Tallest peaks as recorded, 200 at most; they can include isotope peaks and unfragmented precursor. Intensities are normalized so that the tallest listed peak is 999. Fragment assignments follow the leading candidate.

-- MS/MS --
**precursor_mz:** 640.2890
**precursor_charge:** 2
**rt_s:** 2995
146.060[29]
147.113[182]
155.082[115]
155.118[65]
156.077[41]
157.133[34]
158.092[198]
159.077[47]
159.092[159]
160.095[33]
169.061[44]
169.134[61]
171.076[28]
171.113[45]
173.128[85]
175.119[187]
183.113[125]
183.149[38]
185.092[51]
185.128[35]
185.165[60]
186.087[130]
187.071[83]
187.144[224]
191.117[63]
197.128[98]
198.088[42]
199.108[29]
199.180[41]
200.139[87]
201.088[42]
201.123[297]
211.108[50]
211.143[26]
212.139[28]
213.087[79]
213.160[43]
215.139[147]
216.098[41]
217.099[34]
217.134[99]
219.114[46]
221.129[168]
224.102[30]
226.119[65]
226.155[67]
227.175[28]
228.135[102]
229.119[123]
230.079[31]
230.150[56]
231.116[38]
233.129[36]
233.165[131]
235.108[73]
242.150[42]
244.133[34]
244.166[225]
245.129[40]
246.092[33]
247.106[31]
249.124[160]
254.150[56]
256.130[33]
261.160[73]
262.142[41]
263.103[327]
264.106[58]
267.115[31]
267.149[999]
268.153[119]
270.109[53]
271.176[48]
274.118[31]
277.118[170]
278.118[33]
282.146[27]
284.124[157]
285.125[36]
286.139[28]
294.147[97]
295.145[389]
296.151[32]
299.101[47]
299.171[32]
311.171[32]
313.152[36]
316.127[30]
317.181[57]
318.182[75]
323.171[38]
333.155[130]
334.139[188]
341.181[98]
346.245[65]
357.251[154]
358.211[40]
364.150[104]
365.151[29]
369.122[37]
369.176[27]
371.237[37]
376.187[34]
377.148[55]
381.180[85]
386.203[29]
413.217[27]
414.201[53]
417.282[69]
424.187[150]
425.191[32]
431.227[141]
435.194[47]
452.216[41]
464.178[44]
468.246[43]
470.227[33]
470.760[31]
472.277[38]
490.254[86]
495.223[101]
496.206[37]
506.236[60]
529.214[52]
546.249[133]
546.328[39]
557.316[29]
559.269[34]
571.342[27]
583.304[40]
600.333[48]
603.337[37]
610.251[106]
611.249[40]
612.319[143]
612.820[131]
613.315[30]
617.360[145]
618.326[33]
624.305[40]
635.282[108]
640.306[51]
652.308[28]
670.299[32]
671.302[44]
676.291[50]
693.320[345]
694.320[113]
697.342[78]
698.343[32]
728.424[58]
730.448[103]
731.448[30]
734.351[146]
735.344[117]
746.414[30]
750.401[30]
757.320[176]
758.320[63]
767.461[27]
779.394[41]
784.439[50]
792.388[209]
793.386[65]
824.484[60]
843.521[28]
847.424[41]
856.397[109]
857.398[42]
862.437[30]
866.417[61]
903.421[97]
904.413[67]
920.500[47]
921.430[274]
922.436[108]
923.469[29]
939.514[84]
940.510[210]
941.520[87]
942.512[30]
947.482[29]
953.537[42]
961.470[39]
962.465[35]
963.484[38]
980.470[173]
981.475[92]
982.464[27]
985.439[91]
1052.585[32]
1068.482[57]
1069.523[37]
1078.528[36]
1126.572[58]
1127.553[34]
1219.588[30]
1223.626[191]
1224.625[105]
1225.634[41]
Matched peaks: y1 147.11, y2 294.15, y3 381.18, y4 495.22, y5 610.25, y6 757.32, y7 856.40, y8 985.44, b2 295.15, b3 424.19, y2-CH4SO 230.15, y2-NH3 277.12, y3-CH4SO 317.18, y3-NH3 364.15, y4-CH4SO 431.23, y5-CH4SO 546.25, y6-CH4SO 693.32, y7-CH4SO 792.39, y8-CH4SO 921.43, b5-H2O 652.31, a2 267.15, int. FEV 376.19, int. FDN 377.15, int. FDNS 464.18, a2 isotope 268.15, b2 isotope 296.15, y3-NH3 isotope 365.15, b3 isotope 425.19, y5 isotope 611.25, y6-CH4SO isotope 694.32, y6 isotope 758.32, y7-CH4SO isotope 793.39, y7 isotope 857.40, y8-CH4SO isotope 922.44
Plausible peptides:
- FFEVFDNSM[Oxidation]K (prob. 99%)
Chemical formula: C59H82N12O18S; Protein match: Transformation/transcription domain-associated protein (TRRAP, Q9Y4A5); Protein positions: 2458-2467; Taxon: Homo sapiens; Observed mass: 1278.563 Da; Order not fixed by the main ion series: none

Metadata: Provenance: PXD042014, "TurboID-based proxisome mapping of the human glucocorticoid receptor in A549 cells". Organism: Homo sapiens. Sample details: strain: A549; material: cells; extract: streptavidin pull-down of biotinylated proteins. The enzyme used for digestion was trypsin. Tandem mass spectra were obtained on Q Exactive HF by means of HCD fragmentation.